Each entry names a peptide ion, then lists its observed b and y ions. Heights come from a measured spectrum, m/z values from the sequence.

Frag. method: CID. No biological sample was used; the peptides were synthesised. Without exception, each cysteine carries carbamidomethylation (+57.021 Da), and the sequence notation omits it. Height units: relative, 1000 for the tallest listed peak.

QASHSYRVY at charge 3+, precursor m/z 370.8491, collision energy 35
182.081 (378) = y(1)
200.103 (29) = b(2)
212.601 (63) = b(4)++
219.129 (8) = y(3)++
256.117 (31) = b(5)++
281.150 (189) = y(2)
287.135 (8) = b(3)
337.648 (48) = b(6)++
344.177 (1000) = y(5)++
412.706 (192) = y(6)++
415.699 (1) = b(7)++
424.194 (47) = b(4)
437.251 (316) = y(3)
465.233 (134) = b(8)++
491.741 (230) = y(8)++
511.226 (10) = b(5)
600.314 (154) = y(4)
674.289 (1) = b(6)
687.346 (289) = y(5)
824.405 (1) = y(6)

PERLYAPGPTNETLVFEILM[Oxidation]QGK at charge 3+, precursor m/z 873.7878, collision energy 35
330.179 (3) = b(5)++
332.193 (62) = y(3)
353.202 (12) = y(6)++
383.204 (37) = b(3)
414.224 (7) = b(7)++
417.723 (8) = y(7)++
442.735 (10) = b(8)++
479.228 (391) = y(4)
491.257 (18) = y(8)++
491.261 (18) = b(9)++
496.288 (28) = b(4)
592.312 (246) = y(5)
597.334 (25) = y(10)++
598.807 (12) = b(11)++
647.857 (9) = y(11)++
659.351 (130) = b(5)
663.328 (158) = b(12)++
705.396 (305) = y(6)
712.379 (12) = y(12)++
713.852 (217) = b(13)++
730.388 (431) = b(6)
769.400 (14) = y(13)++
770.394 (641) = b(14)++
819.924 (1000) = y(14)++
819.928 (1000) = b(15)++
827.441 (19) = b(7)
834.439 (341) = y(7)
884.462 (87) = b(8)
893.462 (257) = b(16)++
945.487 (496) = y(17)++
957.983 (387) = b(17)++
981.507 (997) = y(8)
981.515 (997) = b(9)
1014.525 (566) = b(18)++
1062.538 (119) = y(19)++
1071.068 (856) = b(19)++
1080.576 (391) = y(9)
1082.563 (101) = b(10)
1119.080 (17) = y(20)++
1144.585 (374) = b(20)++
1193.660 (138) = y(10)
1196.606 (18) = b(11)
1197.130 (26) = y(21)++
1208.615 (253) = b(21)++
1237.125 (207) = b(22)++
1261.652 (6) = y(22)++
1294.708 (89) = y(11)
1325.648 (18) = b(12)
1423.750 (12) = y(12)
1426.696 (11) = b(13)
1537.793 (5) = y(13)
1539.780 (24) = b(14)
1638.841 (10) = y(14)
1638.849 (10) = b(15)
1792.915 (2) = y(16)
1889.968 (1) = y(17)
1914.960 (2) = b(17)
1961.005 (1) = y(18)

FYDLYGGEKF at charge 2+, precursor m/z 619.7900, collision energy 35
269.137 (1) = y(5)++
294.181 (88) = y(2)
311.139 (215) = b(2)
407.211 (21) = y(7)++
423.224 (18) = y(3)
426.166 (439) = b(3)
464.724 (1) = y(8)++
480.245 (79) = y(4)
537.251 (588) = b(9)++
537.267 (588) = y(5)
539.250 (186) = b(4)
546.256 (30) = y(9)++
700.330 (500) = y(6)
702.313 (247) = b(5)
759.335 (52) = b(6)
813.414 (218) = y(7)
816.356 (21) = b(7)
928.441 (1000) = y(8)
945.399 (222) = b(8)
1073.494 (290) = b(9)
1091.504 (63) = y(9)

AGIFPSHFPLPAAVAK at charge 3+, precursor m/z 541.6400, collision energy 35
159.113 (1) = y(3)++
194.631 (1) = y(4)++
218.150 (2) = y(2)
242.150 (91) = b(3)
278.676 (39) = y(6)++
317.218 (1) = y(3)
355.685 (1) = b(7)++
383.745 (22) = y(8)++
388.255 (3) = y(4)
389.218 (80) = b(4)
429.219 (20) = b(8)++
457.279 (9) = y(9)++
459.293 (8) = y(5)
477.745 (42) = b(9)++
486.271 (6) = b(5)
525.808 (28) = y(10)++
534.287 (117) = b(10)++
556.345 (153) = y(6)
569.324 (13) = y(11)++
573.303 (1) = b(6)
582.814 (5) = b(11)++
617.851 (968) = y(12)++
618.332 (968) = b(12)++
653.851 (2) = b(13)++
669.429 (10) = y(7)
691.385 (1000) = y(13)++
703.385 (3) = b(14)++
710.362 (7) = b(7)
747.927 (76) = y(14)++
766.482 (43) = y(8)
776.438 (62) = y(15)++
857.430 (12) = b(8)
913.551 (4) = y(9)
954.483 (7) = b(9)
1050.609 (1) = y(10)
1067.567 (15) = b(10)
1164.620 (1) = b(11)
1235.657 (1) = b(12)

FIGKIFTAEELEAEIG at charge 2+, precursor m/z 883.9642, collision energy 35
261.160 (5) = b(2)
318.166 (16) = y(3)
318.181 (16) = b(3)
389.203 (20) = y(4)
446.276 (62) = b(4)
504.282 (2) = b(9)++
518.246 (30) = y(5)
559.360 (89) = b(5)
568.803 (10) = b(10)++
625.345 (18) = b(11)++
631.330 (26) = y(6)
689.866 (90) = b(12)++
706.429 (167) = b(6)
725.377 (153) = y(13)++
725.385 (153) = b(13)++
753.888 (62) = y(14)++
760.372 (104) = y(7)
789.906 (1000) = b(14)++
807.476 (104) = b(7)
810.430 (34) = y(15)++
846.448 (797) = b(15)++
878.513 (2) = b(8)
889.415 (9) = y(8)
960.452 (26) = y(9)
1007.556 (158) = b(9)
1061.500 (43) = y(10)
1136.599 (98) = b(10)
1208.568 (27) = y(11)
1249.683 (165) = b(11)
1321.652 (10) = y(12)
1378.725 (166) = b(12)
1449.747 (112) = y(13)
1449.762 (112) = b(13)
1506.769 (26) = y(14)
1578.805 (74) = b(14)

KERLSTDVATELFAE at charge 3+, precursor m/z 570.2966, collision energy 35
219.098 (123) = y(2)
258.145 (1) = b(2)
264.169 (1) = b(4)++
307.685 (1) = b(5)++
358.208 (2) = b(6)++
366.166 (47) = y(3)
414.246 (1) = b(3)
415.722 (6) = b(7)++
465.256 (14) = b(8)++
479.250 (16) = y(4)
500.775 (17) = b(9)++
527.330 (4) = b(4)
551.299 (24) = b(10)++
608.293 (8) = y(5)
614.362 (1) = b(5)
615.820 (34) = b(11)++
672.362 (209) = b(12)++
709.340 (7) = y(6)
726.372 (2) = y(13)++
745.896 (826) = b(13)++
780.377 (14) = y(7)
781.415 (1000) = b(14)++
790.894 (2) = y(14)++
830.437 (1) = b(7)
879.446 (3) = y(8)
929.505 (1) = b(8)
1000.542 (1) = b(9)
1095.520 (1) = y(10)
1101.590 (1) = b(10)
1343.717 (1) = b(12)

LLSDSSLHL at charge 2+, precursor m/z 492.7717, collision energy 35
227.175 (295) = b(2)
235.142 (1) = y(4)++
269.161 (16) = y(2)
314.207 (32) = b(3)
336.172 (1) = y(6)++
379.688 (17) = y(7)++
382.245 (12) = y(3)
427.224 (64) = b(8)++
429.234 (28) = b(4)
436.230 (24) = y(8)++
469.277 (33) = y(4)
516.266 (13) = b(5)
556.309 (56) = y(5)
603.298 (5) = b(6)
671.336 (63) = y(6)
716.383 (6) = b(7)
758.368 (1000) = y(7)
853.441 (18) = b(8)
871.452 (34) = y(8)

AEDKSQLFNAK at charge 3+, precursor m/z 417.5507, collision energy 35
147.113 (8) = y(1)
201.087 (91) = b(2)
218.150 (3) = y(2)
240.134 (8) = y(4)++
266.124 (2) = b(5)++
296.676 (11) = y(5)++
316.114 (11) = b(3)
330.153 (14) = b(6)++
332.193 (12) = y(3)
360.706 (15) = y(6)++
386.695 (20) = b(7)++
404.222 (6) = y(7)++
444.209 (5) = b(4)
460.230 (4) = b(8)++
468.269 (28) = y(8)++
479.261 (70) = y(4)
517.251 (55) = b(9)++
525.783 (1000) = y(9)++
531.241 (4) = b(5)
552.770 (73) = b(10)++
590.304 (148) = y(10)++
592.345 (40) = y(5)
659.299 (21) = b(6)
720.404 (5) = y(6)
772.384 (5) = b(7)
807.436 (12) = y(7)
919.452 (1) = b(8)
935.531 (1) = y(8)
1033.495 (1) = b(9)

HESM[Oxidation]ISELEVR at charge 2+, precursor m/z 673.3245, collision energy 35
267.109 (377) = b(2)
274.187 (281) = y(2)
323.182 (25) = y(5)++
351.150 (30) = b(6)++
354.141 (52) = b(3)
403.230 (80) = y(3)
423.240 (37) = y(7)++
472.213 (46) = b(8)++
496.758 (44) = y(8)++
501.176 (75) = b(4)
516.314 (218) = y(4)
536.734 (23) = b(9)++
540.274 (106) = y(9)++
586.269 (69) = b(10)++
614.260 (162) = b(5)
645.357 (207) = y(5)
701.292 (66) = b(6)
732.389 (397) = y(6)
830.335 (117) = b(7)
845.473 (192) = y(7)
943.419 (62) = b(8)
992.508 (105) = y(8)
1072.462 (290) = b(9)
1079.540 (1000) = y(9)
1171.530 (393) = b(10)
1208.583 (285) = y(10)

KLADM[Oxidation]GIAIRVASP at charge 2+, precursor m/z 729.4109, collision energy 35
203.103 (3) = y(2)
242.186 (53) = b(2)
274.140 (12) = y(3)
313.223 (57) = b(3)
357.219 (52) = y(7)++
373.199 (34) = b(7)++
373.208 (34) = y(4)
428.250 (375) = b(4)
442.272 (25) = y(9)++
465.260 (22) = b(9)++
529.309 (331) = y(5)
543.310 (146) = b(10)++
573.303 (48) = y(11)++
575.286 (46) = b(5)
592.845 (95) = b(11)++
628.363 (334) = b(12)++
632.307 (151) = b(6)
642.393 (204) = y(6)
665.363 (192) = y(13)++
671.879 (1000) = b(13)++
713.430 (527) = y(7)
745.391 (99) = b(7)
816.428 (98) = b(8)
826.515 (65) = y(8)
883.536 (216) = y(9)
929.512 (142) = b(9)
1030.571 (571) = y(10)
1085.614 (41) = b(10)
1145.598 (102) = y(11)
1184.682 (19) = b(11)
1216.635 (193) = y(12)
1255.719 (53) = b(12)
1329.719 (116) = y(13)
1342.751 (37) = b(13)

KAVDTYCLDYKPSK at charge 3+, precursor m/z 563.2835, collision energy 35
166.102 (3) = y(3)++
200.139 (9) = b(2)
207.621 (2) = b(4)++
230.150 (3) = y(4)++
234.145 (19) = y(2)
258.145 (7) = b(5)++
299.208 (28) = b(3)
311.682 (206) = y(5)++
331.198 (216) = y(3)
339.676 (32) = b(6)++
369.195 (44) = y(6)++
414.235 (55) = b(4)
419.692 (26) = b(7)++
425.737 (79) = y(7)++
459.293 (91) = y(4)
476.234 (14) = b(8)++
505.752 (89) = y(8)++
515.282 (78) = b(5)
533.747 (23) = b(9)++
587.284 (37) = y(9)++
615.279 (11) = b(10)++
622.356 (203) = y(5)
637.808 (193) = y(10)++
678.346 (186) = b(6)
679.326 (66) = b(11)++
695.321 (193) = y(11)++
727.853 (10) = b(12)++
737.383 (374) = y(6)
744.856 (470) = y(12)++
771.369 (103) = b(13)++
780.374 (1000) = y(13)++
838.376 (130) = b(7)
850.467 (207) = y(7)
951.460 (40) = b(8)
1010.498 (58) = y(8)
1066.487 (110) = b(9)
1173.561 (6) = y(9)
1229.551 (46) = b(10)
1357.646 (4) = b(11)
1389.635 (3) = y(11)

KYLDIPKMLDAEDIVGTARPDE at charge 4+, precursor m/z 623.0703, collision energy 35
203.128 (1) = b(3)++
263.087 (6) = y(2)
286.841 (2) = b(7)+++
292.166 (3) = b(2)
294.143 (2) = y(5)++
317.184 (3) = b(5)++
344.667 (15) = y(6)++
360.140 (121) = y(3)
365.710 (3) = b(6)++
368.216 (1) = b(9)+++
373.177 (42) = y(7)++
405.250 (6) = b(3)
406.558 (8) = b(10)+++
422.712 (50) = y(8)++
429.758 (10) = b(7)++
473.251 (22) = b(12)+++
479.254 (10) = y(9)++
495.278 (8) = b(8)++
511.594 (47) = b(13)+++
516.241 (95) = y(4)
520.277 (26) = b(4)
549.288 (439) = b(14)+++
551.820 (27) = b(9)++
582.311 (822) = b(15)+++
587.278 (179) = y(5)
587.289 (179) = y(16)+++
601.288 (153) = y(11)++
601.318 (153) = b(16)+++
609.334 (30) = b(10)++
633.361 (50) = b(5)
636.807 (15) = y(12)++
644.852 (11) = b(11)++
657.335 (3) = y(18)+++
658.680 (64) = b(18)+++
688.326 (75) = y(6)
694.320 (8) = y(13)++
709.373 (47) = b(12)++
710.714 (565) = b(19)+++
730.413 (11) = b(6)
733.372 (5) = y(20)+++
743.065 (10) = b(20)+++
745.348 (360) = y(7)
766.887 (847) = b(13)++
781.407 (124) = b(21)+++
787.726 (41) = y(21)+++
816.383 (11) = y(15)++
823.429 (1000) = b(14)++
844.416 (58) = y(8)
858.508 (4) = b(7)
872.963 (160) = b(15)++
880.430 (2) = y(16)++
901.474 (70) = b(16)++
951.998 (5) = b(17)++
957.500 (1) = y(9)
985.499 (6) = y(18)++
989.549 (5) = b(8)
1072.527 (1) = y(10)
1099.554 (1) = y(20)++
1102.633 (1) = b(9)

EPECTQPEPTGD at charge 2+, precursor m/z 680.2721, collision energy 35
191.066 (3) = y(2)
292.114 (12) = y(3)
356.145 (2) = b(3)
389.167 (626) = y(4)
516.176 (18) = b(4)
518.209 (18) = y(5)
615.262 (911) = y(6)
617.224 (131) = b(5)
743.321 (118) = y(7)
745.282 (809) = b(6)
842.335 (11) = b(7)
844.368 (20) = y(8)
971.378 (1000) = b(8)
1004.399 (13) = y(9)
1068.430 (11) = b(9)
1133.442 (3) = y(10)
1169.478 (109) = b(10)
1226.499 (3) = b(11)